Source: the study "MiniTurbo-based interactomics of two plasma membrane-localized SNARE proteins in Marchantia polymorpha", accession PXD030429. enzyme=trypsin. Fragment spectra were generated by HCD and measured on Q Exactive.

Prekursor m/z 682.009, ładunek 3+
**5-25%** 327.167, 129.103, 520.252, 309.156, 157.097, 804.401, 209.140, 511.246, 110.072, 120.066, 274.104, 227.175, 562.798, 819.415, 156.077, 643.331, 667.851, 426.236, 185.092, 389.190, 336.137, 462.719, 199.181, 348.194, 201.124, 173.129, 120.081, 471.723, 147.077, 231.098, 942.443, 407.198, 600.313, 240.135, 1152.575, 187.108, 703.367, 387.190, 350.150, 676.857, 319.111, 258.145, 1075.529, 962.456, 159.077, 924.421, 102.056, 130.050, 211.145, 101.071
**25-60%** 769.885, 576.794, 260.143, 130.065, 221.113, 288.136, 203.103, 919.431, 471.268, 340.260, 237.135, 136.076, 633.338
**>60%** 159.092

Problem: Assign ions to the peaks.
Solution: {"120.066": "y(1) +T", "221.113": "y(2) +T", "407.198": "y(3) +W", "237.135": "b(2) +HV", "643.331": "b(6)", "942.443": "b(9) +PDS", "471.723": "b(9)++", "520.252": "b(10)++ +P", "1152.575": "b(11) +I", "576.794": "b(11)++", "633.338": "b(12)++ +I", "676.857": "b(13)++ +S", "769.885": "b(15)++ +AD", "819.415": "b(16)++ +V", "102.056": "y(1)-H2O", "203.103": "y(2)-H2O", "462.719": "b(9)-H2O++", "511.246": "b(10)-H2O++", "667.851": "b(13)-H2O++", "703.367": "b(14)-H2O++", "209.140": "a(2)", "157.097": "int(SP-CO)", "159.077": "int(SA)", "173.129": "int(IS-CO)", "185.092": "int(SP)", "199.181": "int(II-CO)", "201.124": "int(IS)", "211.145": "int(PI)", "227.175": "int(II)", "274.104": "int(SAD)", "288.136": "int(WT)", "387.190": "int(ISAD)", "110.072": "imm H", "159.092": "imm W"}

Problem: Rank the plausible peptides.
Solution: HVPHATPDSPIISADVWTT
Estimated confidence: firm, 99%

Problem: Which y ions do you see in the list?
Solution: y1, y2 and y3.

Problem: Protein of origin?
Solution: Molybdopterin biosynthesis protein CNX1 (AXG93_4295s1190, A0A176WB58), residues 632 to 650 (not unique: other genes encoding it, 1).